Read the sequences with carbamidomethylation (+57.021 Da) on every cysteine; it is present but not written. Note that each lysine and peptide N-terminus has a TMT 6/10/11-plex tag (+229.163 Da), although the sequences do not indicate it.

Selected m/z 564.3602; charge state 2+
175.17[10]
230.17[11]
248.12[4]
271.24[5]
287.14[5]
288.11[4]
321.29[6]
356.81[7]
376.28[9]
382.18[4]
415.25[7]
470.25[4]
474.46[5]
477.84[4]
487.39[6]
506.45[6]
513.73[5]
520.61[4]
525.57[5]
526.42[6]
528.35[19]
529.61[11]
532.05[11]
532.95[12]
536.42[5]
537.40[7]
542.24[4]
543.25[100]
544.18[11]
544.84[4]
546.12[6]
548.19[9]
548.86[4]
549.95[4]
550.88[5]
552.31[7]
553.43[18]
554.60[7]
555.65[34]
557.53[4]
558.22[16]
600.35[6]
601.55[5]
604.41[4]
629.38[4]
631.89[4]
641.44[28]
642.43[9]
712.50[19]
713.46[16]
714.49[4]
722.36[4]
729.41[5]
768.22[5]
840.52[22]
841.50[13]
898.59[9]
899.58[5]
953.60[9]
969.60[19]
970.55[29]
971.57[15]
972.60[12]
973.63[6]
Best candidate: GQLLAQLR - confident, 99%
PTMs: only the fixed ones; Chemical formula: C47[13C]4H91N14[15N]O13; Calculated monoisotopic mass: 1126.7025 Da; Explained intensity: 33%; Organism: Homo sapiens; Precursor neutral mass: 1126.706 Da
Fragment assignments: 555.65 precursor-H2O++, 641.44 b4, 840.52 b6, 712.50 b5, 528.35 b3, 713.46 y6, 841.50 y7, 175.17 y1, 953.60 b7, 642.43 b4 iso1, 415.25 b2, 600.35 y5, 487.39 y4, 271.24 y2-NH3, 287.14 b1, 714.49 y6 iso1, 470.25 y4-NH3

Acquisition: The sample analysed here came from Homo sapiens. The study used BioID2 proximity labeling in intact cells to find proteins that selectively interact with the GTP-bound (active) form of Gαi1. Biotinylated proteins from cells expressing BioID2-tagged Gαi1 constructs, including a constitutively active mutant, were compared by TMT 10-plex quantitative proteomics. All conditions are multiplexed in one pooled, fractionated sample. The digest was prepared with trypsin. MS/MS on Orbitrap Fusion, fragmentation by CID. The fragment scans are low resolution (about ±0.5 m/z).